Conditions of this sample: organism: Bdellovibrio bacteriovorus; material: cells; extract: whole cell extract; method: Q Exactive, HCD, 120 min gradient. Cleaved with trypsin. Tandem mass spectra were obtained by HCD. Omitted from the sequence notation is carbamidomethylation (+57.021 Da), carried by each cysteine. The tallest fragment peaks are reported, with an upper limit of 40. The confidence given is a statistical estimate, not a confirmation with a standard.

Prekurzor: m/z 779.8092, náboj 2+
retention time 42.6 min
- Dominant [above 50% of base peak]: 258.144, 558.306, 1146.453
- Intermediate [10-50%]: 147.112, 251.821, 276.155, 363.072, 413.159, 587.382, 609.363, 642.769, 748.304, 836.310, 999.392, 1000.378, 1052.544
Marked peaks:
- y1+, 147.112
- y2+, 276.155
- y8+, 999.392
- y9+, 1146.453
- b3+, 413.159
- y2-H2O+, 258.144
Putative peptide: M[+15.9949]QHFYDNESDEK (90%)
Modifications: oxidation on M1
Elemental formula: C65H91N17O26S
Error: -0.2 ppm
Matched intensity: 44%
Source protein: 6-hydroxymethylpterin diphosphokinase MptE-like domain-containing protein (Bd1677, Q6MMF6)
Protein positions: 200-211
Taxon: Bdellovibrio bacteriovorus
Observed mass: 1557.604 Da